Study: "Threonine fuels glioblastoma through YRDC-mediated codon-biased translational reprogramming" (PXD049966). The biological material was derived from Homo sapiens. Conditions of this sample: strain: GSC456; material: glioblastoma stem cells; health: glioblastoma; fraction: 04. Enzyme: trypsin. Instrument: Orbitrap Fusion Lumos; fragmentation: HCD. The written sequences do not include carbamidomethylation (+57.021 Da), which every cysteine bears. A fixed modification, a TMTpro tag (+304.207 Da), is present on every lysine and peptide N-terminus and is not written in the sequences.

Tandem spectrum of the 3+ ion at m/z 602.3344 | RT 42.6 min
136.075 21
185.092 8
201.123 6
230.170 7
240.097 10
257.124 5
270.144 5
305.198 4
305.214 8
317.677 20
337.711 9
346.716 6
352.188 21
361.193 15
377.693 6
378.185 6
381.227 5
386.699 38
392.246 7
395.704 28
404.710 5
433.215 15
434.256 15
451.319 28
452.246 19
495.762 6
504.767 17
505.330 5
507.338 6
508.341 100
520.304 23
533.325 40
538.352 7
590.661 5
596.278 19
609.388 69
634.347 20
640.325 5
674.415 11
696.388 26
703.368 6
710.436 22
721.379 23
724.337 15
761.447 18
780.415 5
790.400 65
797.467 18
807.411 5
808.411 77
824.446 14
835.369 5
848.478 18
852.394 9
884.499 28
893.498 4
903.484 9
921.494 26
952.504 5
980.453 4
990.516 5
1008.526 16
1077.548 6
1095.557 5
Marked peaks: internal-SI at 201.123 | y(3)++ at 305.198 | tag ion at 305.214 | y(4)-H2O++ at 346.716 | b(1) at 392.246 | y(1) at 451.319 | y(2) at 508.341 | b(2) at 520.304 | y(3) at 609.388 | b(3) at 634.347 | b(4)-H2O at 703.368 | y(4) at 710.436 | b(4) at 721.379 | a(5) at 780.415 | b(5)-H2O at 790.400 | y(5) at 797.467 | b(5) at 808.411 | y(6) at 884.499 | a(6) at 893.498 | b(6)-H2O at 903.484 | b(6) at 921.494 | b(7)-H2O at 990.516 | b(7) at 1008.526 | b(8)-H2O at 1077.548 | b(8) at 1095.557
Proposed sequence: SQNSSISSTTGK - 0.99
Chemical formula: C62[13C]14H131N17[15N]4O28; Calculated monoisotopic mass: 1803.9824 Da; Precursor mass error: -0.5 ppm; Matched intensity: 54%; Bond coverage: 11 of 11; Protein match: Stonin-2 (STON2, Q8WXE9)